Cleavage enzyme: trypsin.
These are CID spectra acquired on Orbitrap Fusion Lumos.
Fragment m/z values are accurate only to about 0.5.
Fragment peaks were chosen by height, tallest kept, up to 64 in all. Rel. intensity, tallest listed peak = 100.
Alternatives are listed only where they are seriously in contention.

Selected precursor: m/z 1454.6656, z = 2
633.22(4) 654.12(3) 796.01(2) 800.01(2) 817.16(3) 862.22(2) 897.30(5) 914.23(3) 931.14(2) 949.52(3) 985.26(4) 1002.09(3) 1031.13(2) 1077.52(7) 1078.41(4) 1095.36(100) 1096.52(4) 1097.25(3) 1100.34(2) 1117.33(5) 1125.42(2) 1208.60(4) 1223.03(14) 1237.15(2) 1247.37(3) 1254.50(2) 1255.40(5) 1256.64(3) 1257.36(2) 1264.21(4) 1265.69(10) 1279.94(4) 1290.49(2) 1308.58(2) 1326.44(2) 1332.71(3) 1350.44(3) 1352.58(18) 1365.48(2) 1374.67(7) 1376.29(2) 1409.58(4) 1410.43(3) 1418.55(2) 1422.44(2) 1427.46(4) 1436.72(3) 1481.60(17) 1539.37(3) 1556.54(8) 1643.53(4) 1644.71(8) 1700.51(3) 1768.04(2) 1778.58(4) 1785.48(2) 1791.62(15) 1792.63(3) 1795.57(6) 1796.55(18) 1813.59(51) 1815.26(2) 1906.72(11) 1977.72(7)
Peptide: YGENPQQNADFYESGIPTTYSIAQSK, confident, 99%
PTMs: none
Formula: C128H186N32O46
Calculated monoisotopic mass: 2907.3199 Da
Share of listed intensity explained: 81%
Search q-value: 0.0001
Stretches of unproven order: Y1-E3, P5-Q7, P17-T18, T19-Y20, S21-K26
Fragment annotation:
* 633.22 = y6+
* 897.30 = y8+
* 1095.36 = y10+
* 1208.60 = y11+
* 1265.69 = y12+
* 1352.58 = y13+
* 1481.60 = y14+
* 1644.71 = y15+
* 1791.62 = y16+
* 1906.72 = y17+
* 1977.72 = y18+
* 1223.03 = y22++
* 1279.94 = y23++
* 817.16 = b7+
* 931.14 = b8+
* 1117.33 = b10+
* 1427.46 = b12+
* 1556.54 = b13+
* 1643.53 = b14+
* 1700.51 = b15+
* 1813.59 = b16+
* 1077.52 = y10-H2O+
* 914.23 = b8-NH3+
* 985.26 = b9-NH3+
* 1100.34 = b10-NH3+
* 1247.37 = b11-NH3+
* 1409.58 = b12-H2O+
* 1539.37 = b13-NH3+
* 1795.57 = b16-H2O+
* 1796.55 = b16-NH3+
* 1096.52 = y10+ isotope
* 1792.63 = y16+ isotope